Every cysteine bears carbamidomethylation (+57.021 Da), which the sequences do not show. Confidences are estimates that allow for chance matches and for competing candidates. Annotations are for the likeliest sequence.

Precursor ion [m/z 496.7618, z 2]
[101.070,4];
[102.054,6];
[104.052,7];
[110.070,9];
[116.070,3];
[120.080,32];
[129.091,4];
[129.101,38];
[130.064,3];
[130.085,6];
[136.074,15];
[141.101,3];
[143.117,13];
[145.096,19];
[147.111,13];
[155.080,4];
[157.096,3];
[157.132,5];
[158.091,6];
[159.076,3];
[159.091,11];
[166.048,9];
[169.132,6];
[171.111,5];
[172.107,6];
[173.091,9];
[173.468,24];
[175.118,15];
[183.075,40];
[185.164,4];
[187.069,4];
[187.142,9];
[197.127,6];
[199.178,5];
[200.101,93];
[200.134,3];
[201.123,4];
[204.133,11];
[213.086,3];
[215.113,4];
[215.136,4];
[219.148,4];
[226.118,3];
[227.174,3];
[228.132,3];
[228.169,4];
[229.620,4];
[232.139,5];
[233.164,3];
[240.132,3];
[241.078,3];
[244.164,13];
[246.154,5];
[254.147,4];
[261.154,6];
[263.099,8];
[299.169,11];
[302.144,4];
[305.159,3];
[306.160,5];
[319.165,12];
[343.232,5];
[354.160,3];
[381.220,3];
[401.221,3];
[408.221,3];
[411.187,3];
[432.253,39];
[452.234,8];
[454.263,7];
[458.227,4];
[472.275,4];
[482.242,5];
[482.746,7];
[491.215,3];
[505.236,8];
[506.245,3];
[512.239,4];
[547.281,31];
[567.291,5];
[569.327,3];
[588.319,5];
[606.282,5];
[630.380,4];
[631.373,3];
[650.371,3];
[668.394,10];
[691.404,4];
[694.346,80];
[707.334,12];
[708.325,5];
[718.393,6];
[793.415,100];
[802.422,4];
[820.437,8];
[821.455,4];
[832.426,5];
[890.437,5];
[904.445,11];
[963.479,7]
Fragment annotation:
175.118 y1
232.139 y2
432.253 y4
547.281 y5
694.346 y6
793.415 y7
200.101 b2
299.169 b3
158.091 y1-NH3
215.113 y2-NH3
302.144 y3-NH3
904.445 y8-NH3
452.234 y8-H2O 2+
183.075 b2-NH3
172.107 a2
201.123 internal-LS
228.132 internal-QV
263.099 internal-FD
101.070 imm. Q
120.080 imm. F
Peptide candidates: {"AQVFDLSGR": "99%"}
Modifications: none | Formula: C43H69N13O14 | Theoretical neutral mass: 991.5087 Da | Error: +0.4 ppm | Intensity explained: 50% | Source protein: Desmocollin-2-like isoform X1 (ROHU_028176, A0A498MCX3) | Residues: 205-213 | Organism: Labeo rohita | Observed mass: 991.509 Da

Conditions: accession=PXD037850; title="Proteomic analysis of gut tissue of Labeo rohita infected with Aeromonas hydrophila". The sample was sourced from Labeo rohita. Proteins were subjected to digestion with trypsin. The instrument in this experiment was Orbitrap Fusion; ions were fragmented by HCD.